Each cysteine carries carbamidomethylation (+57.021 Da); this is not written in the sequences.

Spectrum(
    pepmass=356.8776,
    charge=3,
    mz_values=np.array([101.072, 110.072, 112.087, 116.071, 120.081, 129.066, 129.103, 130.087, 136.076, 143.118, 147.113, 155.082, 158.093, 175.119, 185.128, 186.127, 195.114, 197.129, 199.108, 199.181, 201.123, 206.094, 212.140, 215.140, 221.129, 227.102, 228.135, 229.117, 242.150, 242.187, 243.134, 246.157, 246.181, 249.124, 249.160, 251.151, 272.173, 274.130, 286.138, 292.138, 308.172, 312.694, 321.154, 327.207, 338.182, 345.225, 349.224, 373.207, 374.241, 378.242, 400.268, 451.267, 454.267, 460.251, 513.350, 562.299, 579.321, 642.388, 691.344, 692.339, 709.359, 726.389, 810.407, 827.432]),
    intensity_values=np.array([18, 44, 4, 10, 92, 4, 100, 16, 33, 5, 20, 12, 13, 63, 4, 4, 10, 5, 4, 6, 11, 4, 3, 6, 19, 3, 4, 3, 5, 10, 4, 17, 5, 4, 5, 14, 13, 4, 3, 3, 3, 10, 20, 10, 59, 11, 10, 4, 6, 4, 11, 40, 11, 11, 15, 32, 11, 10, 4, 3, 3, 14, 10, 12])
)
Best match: LKTFQIYR (prob. 0.99)
Mods: none; Calculated monoisotopic mass: 1067.6128 Da; Error: -1.7 ppm; Backbone bonds with an ion: 6 of 7; Source protein: Succinate dehydrogenase [ubiquinone] iron-sulfur subunit, mitochondrial (tca-10, V5IQY5); Organism: Neurospora crassa; Observed mass: 1067.611 Da; Order not shown by the fragments: L1-K2
Peak assignments: 175.119 = y1, 338.182 = y2, 451.267 = y3, 579.321 = y4, 726.389 = y5, 827.432 = y6, 242.187 = b2, 158.093 = y1-NH3, 321.154 = y2-NH3, 562.299 = y4-NH3, 709.359 = y5-NH3, 810.407 = y6-NH3, 221.129 = int TF-CO, 242.150 = int QI, 249.124 = int TF, 101.072 = immonium Q, 112.087 = immonium R-NH3, 120.081 = immonium F, 136.076 = immonium Y

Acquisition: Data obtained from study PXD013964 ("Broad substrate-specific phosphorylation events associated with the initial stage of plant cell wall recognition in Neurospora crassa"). Organism: Neurospora crassa. Experimental condition: strain: FGSC 2489; genotype: wild type; medium: Vogel's salts, pre-grown on 2% sucrose; treatment: D-galacturonic acid + L-rhamnose; dose: 1 mM each; time: 2 minute. Protease used: trypsin. Instrument = Q Exactive.